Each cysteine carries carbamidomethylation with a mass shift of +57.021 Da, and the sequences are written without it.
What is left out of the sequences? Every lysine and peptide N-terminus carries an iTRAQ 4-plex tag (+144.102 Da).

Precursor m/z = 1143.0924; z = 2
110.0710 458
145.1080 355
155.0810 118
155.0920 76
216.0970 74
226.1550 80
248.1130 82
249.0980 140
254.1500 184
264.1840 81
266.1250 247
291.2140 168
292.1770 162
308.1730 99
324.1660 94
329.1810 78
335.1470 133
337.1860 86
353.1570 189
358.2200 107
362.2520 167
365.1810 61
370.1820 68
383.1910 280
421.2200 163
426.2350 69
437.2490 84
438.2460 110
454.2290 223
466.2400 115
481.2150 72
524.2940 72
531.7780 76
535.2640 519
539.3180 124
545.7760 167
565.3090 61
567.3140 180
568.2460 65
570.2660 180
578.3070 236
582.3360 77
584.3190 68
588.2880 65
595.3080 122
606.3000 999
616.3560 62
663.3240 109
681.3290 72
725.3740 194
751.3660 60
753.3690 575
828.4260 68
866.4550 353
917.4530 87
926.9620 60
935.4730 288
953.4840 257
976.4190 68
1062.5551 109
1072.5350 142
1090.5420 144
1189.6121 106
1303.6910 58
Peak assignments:
b1 292.1770
b2 421.2200
b3 535.2640
b4 606.3000
b5 753.3690
b6 866.4550
b7 953.4840
b8 1090.5420
b9 1189.6121
b9++ 595.3080
b15++ 935.4730
y7-NH3 751.3660
b4-H2O 588.2880
b8-H2O 1072.5350
b15-NH3++ 926.9620
a1 264.1840
a4 578.3070
a5 725.3740
a8 1062.5551
int SQ 216.0970
int QH 266.1250
int SHV 324.1660
int ISQ 329.1810
int SQH-H2O 335.1470
int SQH 353.1570
int LSHV 437.2490
int ISQH 466.2400
int SQHQ 481.2150
imm(H) 110.0710
whole tag 145.1080
First choice: FENAFLSHVISQHQSLLGN [0.99]
Mods: only the fixed ones
Formula: C100[13C]3H157N28[15N]O30
Mass error: -0.9 ppm
Matched intensity: 64%
Cleavages seen: 10 of 18
From protein: ATP synthase F(1) complex subunit alpha, mitochondrial (Atp5f1a, Q03265)
Organism: Mus musculus
Neutral mass: 2284.170 Da

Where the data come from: Sample source (organism): Mus musculus. Peptides were generated by digestion with trypsin. Which instrument? Q Exactive.